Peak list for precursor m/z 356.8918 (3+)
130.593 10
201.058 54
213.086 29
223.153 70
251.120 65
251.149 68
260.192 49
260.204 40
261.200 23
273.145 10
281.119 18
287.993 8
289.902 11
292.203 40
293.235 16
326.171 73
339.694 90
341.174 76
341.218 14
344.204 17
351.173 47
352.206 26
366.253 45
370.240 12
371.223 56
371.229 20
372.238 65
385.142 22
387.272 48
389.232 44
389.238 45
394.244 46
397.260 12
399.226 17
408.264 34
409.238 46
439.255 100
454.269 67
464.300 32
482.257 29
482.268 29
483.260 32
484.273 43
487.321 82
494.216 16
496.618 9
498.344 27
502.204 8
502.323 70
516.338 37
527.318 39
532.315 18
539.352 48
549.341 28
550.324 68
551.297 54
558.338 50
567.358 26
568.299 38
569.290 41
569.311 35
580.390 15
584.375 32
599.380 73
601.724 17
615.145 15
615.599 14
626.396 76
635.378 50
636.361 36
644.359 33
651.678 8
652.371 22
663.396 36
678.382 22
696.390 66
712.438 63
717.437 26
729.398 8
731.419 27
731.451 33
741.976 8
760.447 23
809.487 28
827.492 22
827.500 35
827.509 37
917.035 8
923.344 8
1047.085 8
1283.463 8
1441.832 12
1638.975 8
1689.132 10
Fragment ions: {"502.32": "y4", "550.32": "b5-NH3", "454.27": "b4", "712.44": "y6-H2O", "260.19": "y2", "389.24": "y3", "663.40": "b6-NH3", "549.34": "b5-H2O", "809.49": "b7", "567.36": "b5", "827.49": "y7", "371.23": "y3-H2O"}
Proposed peptide: IKPDIIEIK
ID confidence: 95%
Modified residues: none
Theoretical neutral mass: 1067.6590 Da
Protein: 50S ribosomal protein L3 (NEF87_002719, A0ABY6HSF2)
Organism: Candidatus Lokiarchaeum
Neutral mass: 1067.654 Da

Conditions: Organism of origin: Candidatus Lokiarchaeum ossiferum. The study asks which proteins interact with the archaeal actin homologue (Lokiactin) in the Asgard archaeon Candidatus Lokiarchaeum ossiferum, as part of work on actin-dependent protrusion dynamics and crawling motility. Formaldehyde-crosslinked enrichment cultures were lysed, and Lokiactin complexes were immunoprecipitated with an anti-Lokiactin antibody, with IgG beads as the negative control, in replicate pull-downs. Sample conditions: material: formaldehyde-crosslinked cell lysate; treatment: anti-Lokiactin antibody pull-down; extract: immunoprecipitation, on-bead digest. Protein digestion was performed with trypsin. The data come from timsTOF HT.